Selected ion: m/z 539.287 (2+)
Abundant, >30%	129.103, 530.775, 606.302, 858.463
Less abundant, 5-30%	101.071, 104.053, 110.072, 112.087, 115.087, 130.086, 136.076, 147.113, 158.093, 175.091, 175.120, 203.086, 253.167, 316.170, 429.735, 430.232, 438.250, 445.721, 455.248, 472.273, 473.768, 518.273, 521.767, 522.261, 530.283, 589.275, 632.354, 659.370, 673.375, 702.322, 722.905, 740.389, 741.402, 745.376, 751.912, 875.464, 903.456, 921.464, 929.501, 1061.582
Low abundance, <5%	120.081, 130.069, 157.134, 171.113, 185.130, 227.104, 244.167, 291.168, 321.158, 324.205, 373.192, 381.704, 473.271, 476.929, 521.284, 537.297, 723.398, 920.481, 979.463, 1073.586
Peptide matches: {"MALRPGNYR": 0.99}
Modified residues: none
Monoisotopic mass: 1076.5549 Da
Share of listed intensity explained: 64%
Cleavages seen: 6 of 8
Source protein: Aminopeptidase domain protein (DVU_1387, Q72C97)
Species: Nitratidesulfovibrio vulgaris
Neutral mass: 1076.559 Da
Ions assigned:
ion	m/z
y5	606.302
y7-17	858.463
precursor-17^2	530.775
y1	175.120
b4	472.273
b2	203.086
y8-17	929.501
a2	175.091
y6-17	745.376
Imm-M	104.053
a8	875.464
b7	740.389
precursor-18^2	530.283
b8	903.456
y5-17	589.275
Imm-Y	136.076
Imm-R-17	112.087
b4-17	455.248
b3	316.170
y1-17	158.093
y7-17^2	429.735
y7^2	438.250
y8^2	473.768
y2-17	321.158
y6-17^2	373.192
y6^2	381.704
int(AL)	185.130
int(AL-28)	157.134

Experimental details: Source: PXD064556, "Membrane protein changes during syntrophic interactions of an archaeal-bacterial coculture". The study covers Nitratidesulfovibrio vulgaris str. Hildenborough and Methanococcus maripaludis S2. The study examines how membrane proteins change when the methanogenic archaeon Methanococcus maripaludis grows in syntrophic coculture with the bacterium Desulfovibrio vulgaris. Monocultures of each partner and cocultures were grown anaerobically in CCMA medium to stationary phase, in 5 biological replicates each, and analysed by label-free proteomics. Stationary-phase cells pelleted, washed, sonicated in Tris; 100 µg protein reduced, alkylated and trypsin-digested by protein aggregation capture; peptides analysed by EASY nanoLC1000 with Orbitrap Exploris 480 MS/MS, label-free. Conditions of this sample: material: whole cells; medium: CCMA medium, anaerobic, 37 °C; time: stationary phase. Digestion was done with trypsin. The fragmentation method was HCD, and the measurements were made on Orbitrap Exploris 480.